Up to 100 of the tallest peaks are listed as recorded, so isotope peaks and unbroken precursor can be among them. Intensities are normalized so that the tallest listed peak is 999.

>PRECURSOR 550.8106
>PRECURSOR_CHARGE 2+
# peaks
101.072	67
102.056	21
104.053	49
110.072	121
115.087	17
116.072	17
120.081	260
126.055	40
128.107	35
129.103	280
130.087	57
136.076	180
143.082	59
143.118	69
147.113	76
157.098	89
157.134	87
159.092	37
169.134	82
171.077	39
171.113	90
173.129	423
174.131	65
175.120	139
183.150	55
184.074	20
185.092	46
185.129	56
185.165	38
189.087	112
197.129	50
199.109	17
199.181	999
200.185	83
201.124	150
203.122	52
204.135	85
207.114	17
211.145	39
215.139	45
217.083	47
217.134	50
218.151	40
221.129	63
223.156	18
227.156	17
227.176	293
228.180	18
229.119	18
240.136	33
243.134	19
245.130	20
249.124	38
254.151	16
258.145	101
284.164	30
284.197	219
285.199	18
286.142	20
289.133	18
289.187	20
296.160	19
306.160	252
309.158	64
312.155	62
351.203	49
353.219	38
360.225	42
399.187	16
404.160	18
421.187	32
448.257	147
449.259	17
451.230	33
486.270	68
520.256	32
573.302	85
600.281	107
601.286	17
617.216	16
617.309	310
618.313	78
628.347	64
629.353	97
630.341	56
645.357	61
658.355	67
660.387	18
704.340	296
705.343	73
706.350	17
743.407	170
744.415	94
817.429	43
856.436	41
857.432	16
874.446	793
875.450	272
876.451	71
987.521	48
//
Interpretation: LIGLSPVDRM (prob. 99%)
Mods: none
Elemental formula: C48H85N13O14S
Mass error: +0.6 ppm
Matched intensity: 60%
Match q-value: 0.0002
From protein: arginine--tRNA ligase (NCU08195, Q7S3P2)
Location: 725-734
Species: Neurospora crassa
Observed mass: 1099.607 Da
Identified fragments: 104.053 is immonium M, 143.118 is internal IG-CO, 157.098 is internal SP-CO, 169.134 is internal PV-CO, 171.113 is internal IG, 173.129 is internal LS-CO, 174.131 is internal LS-CO isotope, 185.092 is internal SP, 197.129 is internal PV, 199.181 is a2, 200.185 is a2 isotope, 201.124 is internal LS, 227.176 is b2, 228.180 is b2 isotope, 240.136 is internal GLS-H2O, 258.145 is internal GLS, 284.197 is b3, 285.199 is b3 isotope, 289.133 is y2-NH3, 306.160 is y2, 309.158 is y5 2+, 312.155 is internal PVD, 399.187 is internal SPVD, 404.160 is y3-NH3, 421.187 is y3, 520.256 is y4, 600.281 is y5-NH3, 601.286 is y5-NH3 isotope, 617.309 is y5, 618.313 is y5 isotope, 704.340 is y6, 705.343 is y6 isotope, 706.350 is y6 2nd isotope, 817.429 is y7, 856.436 is y8-H2O, 857.432 is y8-H2O isotope, 874.446 is y8, 875.450 is y8 isotope, 876.451 is y8 2nd isotope

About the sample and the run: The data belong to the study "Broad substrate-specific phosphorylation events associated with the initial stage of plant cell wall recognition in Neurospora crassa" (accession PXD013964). The material is from Neurospora crassa. Sample details: strain: FGSC 2489; genotype: wild type; medium: Vogel's salts, pre-grown on 2% sucrose; treatment: cellobiose; dose: 0.5%; time: 2 minute. Digested with trypsin. The mass spectrometer was Q Exactive.